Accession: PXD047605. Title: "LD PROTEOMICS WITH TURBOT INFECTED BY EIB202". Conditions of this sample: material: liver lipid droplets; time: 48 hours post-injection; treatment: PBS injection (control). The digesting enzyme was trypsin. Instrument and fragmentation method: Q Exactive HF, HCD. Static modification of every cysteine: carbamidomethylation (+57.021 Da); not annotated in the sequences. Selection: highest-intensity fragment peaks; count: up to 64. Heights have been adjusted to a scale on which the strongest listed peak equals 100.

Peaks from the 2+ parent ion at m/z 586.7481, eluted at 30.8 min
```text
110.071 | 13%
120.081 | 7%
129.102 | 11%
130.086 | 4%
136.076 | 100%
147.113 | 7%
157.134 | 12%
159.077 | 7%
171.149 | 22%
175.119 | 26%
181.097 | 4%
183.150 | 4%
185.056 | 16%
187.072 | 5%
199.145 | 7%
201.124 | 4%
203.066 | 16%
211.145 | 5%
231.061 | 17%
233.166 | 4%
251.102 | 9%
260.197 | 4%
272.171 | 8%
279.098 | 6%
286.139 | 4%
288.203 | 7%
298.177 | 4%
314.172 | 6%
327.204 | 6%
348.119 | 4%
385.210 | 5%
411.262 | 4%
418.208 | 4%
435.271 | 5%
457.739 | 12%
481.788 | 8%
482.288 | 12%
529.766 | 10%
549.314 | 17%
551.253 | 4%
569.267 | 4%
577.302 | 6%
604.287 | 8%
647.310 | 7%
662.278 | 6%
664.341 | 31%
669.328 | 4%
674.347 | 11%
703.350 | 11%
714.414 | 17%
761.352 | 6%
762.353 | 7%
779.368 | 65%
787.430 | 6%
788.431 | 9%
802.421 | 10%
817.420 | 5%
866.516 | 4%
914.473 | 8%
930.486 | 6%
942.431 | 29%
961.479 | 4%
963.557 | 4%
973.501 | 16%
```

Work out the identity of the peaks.
175.119 (y1 +R), 288.203 (y2 +L), 435.271 (y3 +F), 549.314 (y4 +N), 664.341 (y5 +D), 779.368 (y6 +D), 942.431 (y7 +Y), 231.061 (b2 +DD), 647.310 (y5-NH3), 761.352 (y6-H2O), 203.066 (a2), 251.102 (int DY-CO), 279.098 (int DY), 120.081 (imm. F), 136.076 (imm. Y)

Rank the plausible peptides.
1) DDYDDNFLR, very strong
Probable co-eluting peptide: VVDALGNAIDGK (2+), giving 147.113 (y1), 199.145 (b2), 314.172 (b3), 385.210 (b4), 674.347 (y7), 787.430 (y8), 973.501 (y10)